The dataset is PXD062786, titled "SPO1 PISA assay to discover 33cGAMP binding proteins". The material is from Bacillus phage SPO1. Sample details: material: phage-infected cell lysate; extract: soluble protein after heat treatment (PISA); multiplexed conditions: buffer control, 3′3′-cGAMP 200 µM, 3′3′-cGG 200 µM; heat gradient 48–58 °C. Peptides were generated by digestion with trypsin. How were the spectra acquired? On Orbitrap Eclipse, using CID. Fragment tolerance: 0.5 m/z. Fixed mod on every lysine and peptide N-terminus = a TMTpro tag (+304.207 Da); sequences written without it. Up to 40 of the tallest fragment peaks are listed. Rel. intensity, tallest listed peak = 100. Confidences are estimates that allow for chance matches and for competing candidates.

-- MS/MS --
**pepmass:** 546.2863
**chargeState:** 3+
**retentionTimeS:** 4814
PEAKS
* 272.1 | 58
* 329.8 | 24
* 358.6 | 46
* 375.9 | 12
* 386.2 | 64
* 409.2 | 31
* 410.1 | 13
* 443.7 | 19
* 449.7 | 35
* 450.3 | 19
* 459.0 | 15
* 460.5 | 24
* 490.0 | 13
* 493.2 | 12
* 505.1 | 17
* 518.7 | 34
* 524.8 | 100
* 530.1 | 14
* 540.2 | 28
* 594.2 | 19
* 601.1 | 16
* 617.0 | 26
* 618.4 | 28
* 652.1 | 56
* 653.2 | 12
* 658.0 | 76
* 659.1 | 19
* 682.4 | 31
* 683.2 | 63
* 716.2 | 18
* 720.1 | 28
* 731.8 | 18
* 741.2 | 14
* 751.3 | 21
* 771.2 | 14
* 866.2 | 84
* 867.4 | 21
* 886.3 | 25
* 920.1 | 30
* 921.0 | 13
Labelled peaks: {"y4+": 530.1, "y5+ +A": 601.1, "y6+ +G": 658.0, "y6++": 329.8, "y7+ +I": 771.2, "y7++": 386.2, "y8+ +D": 886.3, "y8++": 443.7, "y9++ +V": 493.2, "b2+ +EA": 505.1, "b3+ +F": 652.1, "b4+ +V": 751.3, "b5+ +D": 866.2, "b6++ +I": 490.0, "b7++ +G": 518.7, "b11++": 731.8, "parent-H2O+++": 540.2, "b3+ 13C": 653.2, "y6+ 13C": 659.1}
Suggested sequence: EAFVDIGAM[+15.9949]HAR [99%]
Modified residues: oxidation on M9
Formula: C65[13C]7H114N18[15N]2O21S
Calculated mass: 1635.8364 Da
Precursor error: +0.4 ppm
Explained intensity: 47%
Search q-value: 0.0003
Neutral mass: 1635.837 Da
Stretches of unproven order: E1-A2, M9-A11